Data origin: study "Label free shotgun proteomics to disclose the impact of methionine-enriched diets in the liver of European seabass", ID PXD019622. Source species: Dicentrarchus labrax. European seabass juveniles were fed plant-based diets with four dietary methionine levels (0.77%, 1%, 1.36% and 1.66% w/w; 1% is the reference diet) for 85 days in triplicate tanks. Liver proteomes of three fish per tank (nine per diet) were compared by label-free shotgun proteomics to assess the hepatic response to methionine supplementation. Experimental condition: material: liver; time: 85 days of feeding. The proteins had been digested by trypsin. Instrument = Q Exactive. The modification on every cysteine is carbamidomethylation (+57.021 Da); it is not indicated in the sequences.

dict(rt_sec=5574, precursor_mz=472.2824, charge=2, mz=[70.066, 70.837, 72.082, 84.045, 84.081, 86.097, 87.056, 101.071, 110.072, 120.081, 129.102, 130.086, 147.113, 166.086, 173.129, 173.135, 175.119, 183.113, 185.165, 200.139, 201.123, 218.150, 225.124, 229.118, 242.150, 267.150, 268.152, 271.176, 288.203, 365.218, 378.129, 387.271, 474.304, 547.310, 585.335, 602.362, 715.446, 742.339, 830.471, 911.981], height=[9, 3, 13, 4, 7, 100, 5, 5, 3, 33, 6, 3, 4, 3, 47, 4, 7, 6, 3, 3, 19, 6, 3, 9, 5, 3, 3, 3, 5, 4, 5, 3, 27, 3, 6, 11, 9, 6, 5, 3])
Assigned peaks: 72.082 is immonium V | 84.045 is immonium Q-NH3 | 86.097 is immonium L/I | 101.071 is immonium Q | 175.119 is y(1) | 201.123 is a(2) | 229.118 is b(2) | 242.150 is int. LQ | 271.176 is y(2)-NH3 | 288.203 is y(2) | 387.271 is y(3) | 474.304 is y(4) | 585.335 is y(5)-NH3 | 602.362 is y(5) | 715.446 is y(6) | 830.471 is y(7)
First choice: LDLQSVLR
Confidence: 99%
Calculated mass: 942.5498 Da; Mass error: +0.4 ppm; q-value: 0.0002; Precursor neutral mass: 942.550 Da